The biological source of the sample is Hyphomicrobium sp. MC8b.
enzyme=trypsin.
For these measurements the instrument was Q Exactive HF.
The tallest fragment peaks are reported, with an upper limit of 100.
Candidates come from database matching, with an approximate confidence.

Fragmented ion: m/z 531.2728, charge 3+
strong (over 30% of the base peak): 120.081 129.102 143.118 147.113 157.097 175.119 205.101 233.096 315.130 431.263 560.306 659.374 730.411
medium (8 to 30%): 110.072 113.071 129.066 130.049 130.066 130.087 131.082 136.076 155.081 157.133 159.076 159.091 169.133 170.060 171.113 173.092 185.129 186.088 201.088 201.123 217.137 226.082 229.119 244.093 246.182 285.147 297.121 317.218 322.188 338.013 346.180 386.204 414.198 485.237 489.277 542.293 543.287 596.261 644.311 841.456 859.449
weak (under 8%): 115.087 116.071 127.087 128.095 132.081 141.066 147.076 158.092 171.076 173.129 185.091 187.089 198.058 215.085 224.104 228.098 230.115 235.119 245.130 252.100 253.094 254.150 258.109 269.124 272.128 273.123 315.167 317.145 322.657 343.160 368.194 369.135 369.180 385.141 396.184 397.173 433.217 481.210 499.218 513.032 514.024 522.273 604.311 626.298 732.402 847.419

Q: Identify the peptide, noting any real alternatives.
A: {"TMLASTGAEAVENAVK": "99%"}

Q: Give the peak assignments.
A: 147.113 (y1), 246.182 (y2), 317.218 (y3), 431.263 (y4), 560.306 (y5), 659.374 (y6), 730.411 (y7), 859.449 (y8), 233.096 (b2), 346.180 (b3), 129.102 (y1-H2O), 130.087 (y1-NH3), 542.293 (y5-H2O), 215.085 (b2-H2O), 644.311 (b7-H2O), 205.101 (a2), 230.115 (TGA internal), 258.109 (GAE internal), 297.121 (ENA-H2O internal), 315.130 (ENA internal), 317.145 (ASTG internal), 343.160 (VEN internal), 414.198 (AVEN internal)